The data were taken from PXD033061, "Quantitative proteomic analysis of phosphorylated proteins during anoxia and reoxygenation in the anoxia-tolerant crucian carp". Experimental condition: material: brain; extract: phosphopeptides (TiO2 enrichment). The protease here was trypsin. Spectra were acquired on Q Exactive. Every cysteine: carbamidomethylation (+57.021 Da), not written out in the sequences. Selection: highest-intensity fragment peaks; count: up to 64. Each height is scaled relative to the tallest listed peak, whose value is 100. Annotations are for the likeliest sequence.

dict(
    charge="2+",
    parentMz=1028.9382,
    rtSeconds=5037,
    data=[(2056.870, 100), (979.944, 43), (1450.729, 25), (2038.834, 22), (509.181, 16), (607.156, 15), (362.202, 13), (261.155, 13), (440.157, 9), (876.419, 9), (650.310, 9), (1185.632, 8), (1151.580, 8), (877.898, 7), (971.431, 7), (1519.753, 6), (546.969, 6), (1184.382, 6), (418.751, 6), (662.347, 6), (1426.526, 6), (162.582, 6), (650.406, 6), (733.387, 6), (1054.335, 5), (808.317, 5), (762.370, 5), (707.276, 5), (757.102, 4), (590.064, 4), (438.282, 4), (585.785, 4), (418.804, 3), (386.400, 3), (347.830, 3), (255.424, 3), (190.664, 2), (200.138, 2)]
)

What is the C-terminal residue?
The residue is lysine (K).

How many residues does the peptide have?
Residues: 18.

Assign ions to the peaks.
y2 +NK (261.155) | y3 +T (362.202) | y6 +SNV (662.347) | y7 +A (733.387) | y11 (1151.580) | y14 +PTT (1450.729) | y16 2+ +HS(+79.97) (877.898) | b3 +(+42.01)-MEH (440.157) | b4 +S(+79.97) (607.156) | y15-H3PO4 (1519.753) | b4-H3PO4 (509.181) | b6-H3PO4 (707.276) | b7-H3PO4 (808.317) | parent-H3PO4 2+ (979.944) | parent (2056.870)

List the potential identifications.
(+42.01)-MEHS(+79.97)PTTSSLMASNVTNK
Estimated confidence: 0.99

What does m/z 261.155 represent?
The peak at m/z 261.155 belongs to y2, i.e. the last 2 residues (NK), charge 1+.

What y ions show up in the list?
y2, y3, y6, y7, y11, y14 and y16.

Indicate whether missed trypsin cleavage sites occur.
The peptide contains none.